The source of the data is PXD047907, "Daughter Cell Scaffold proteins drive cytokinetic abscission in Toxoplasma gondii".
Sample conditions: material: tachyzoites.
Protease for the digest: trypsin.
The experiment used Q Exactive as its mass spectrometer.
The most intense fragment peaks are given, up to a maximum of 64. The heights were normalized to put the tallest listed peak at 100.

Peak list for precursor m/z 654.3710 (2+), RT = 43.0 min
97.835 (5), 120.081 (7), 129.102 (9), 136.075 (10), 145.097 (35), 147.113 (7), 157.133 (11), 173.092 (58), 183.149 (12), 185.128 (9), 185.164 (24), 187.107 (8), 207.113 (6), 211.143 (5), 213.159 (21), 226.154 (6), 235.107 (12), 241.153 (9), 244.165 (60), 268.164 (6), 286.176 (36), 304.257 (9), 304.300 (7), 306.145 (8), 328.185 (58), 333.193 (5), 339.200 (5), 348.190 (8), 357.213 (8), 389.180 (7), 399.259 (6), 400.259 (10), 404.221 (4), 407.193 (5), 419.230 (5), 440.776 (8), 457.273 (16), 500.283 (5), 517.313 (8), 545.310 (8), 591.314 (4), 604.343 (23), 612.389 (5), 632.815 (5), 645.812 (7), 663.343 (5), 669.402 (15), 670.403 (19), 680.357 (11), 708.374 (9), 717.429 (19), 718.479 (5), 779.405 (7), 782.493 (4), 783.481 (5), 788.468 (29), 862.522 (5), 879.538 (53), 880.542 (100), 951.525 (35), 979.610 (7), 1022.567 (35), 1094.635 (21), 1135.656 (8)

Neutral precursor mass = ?
1306.727 Da. Working: subtract the proton mass 1.00728 from the m/z, then multiply by 2.

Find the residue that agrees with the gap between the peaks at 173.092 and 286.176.
Difference 113.084, in line with leucine or isoleucine (L/I) (residue mass 113.084).

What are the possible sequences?
TAIAYALFGGVPK
Confidence: 99%
Competing matches: n/a

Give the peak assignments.
ion	m/z
y(2)	244.165
b(2)	173.092
b(3)	286.176
a(2)	145.097
y(9)	951.525
y(10)	1022.567
y(8)	788.468
y(6)	604.343
y(7)	717.429
y(5)	457.273
int(AY)	235.107
int(AI-CO)	157.133
y(4)	400.259
imm Y	136.075
int(AI)	185.128
y(1)-H2O	129.102
b(4)	357.213
int(AYA)	306.145
y(11)	1135.656
int(IAY)	348.190
y(1)	147.113
imm F	120.081
y(2)-H2O	226.154
int(AY-CO)	207.113
b(3)-H2O	268.164
b(4)-H2O	339.200
int(AIAY)	419.230
b(6)	591.314
Probably mixed in: IVDVPIGPGLLGR [z=2] - b(2) 213.159, b(3) 328.185, y(7) 669.402, y(8) 782.493, y(9) 879.538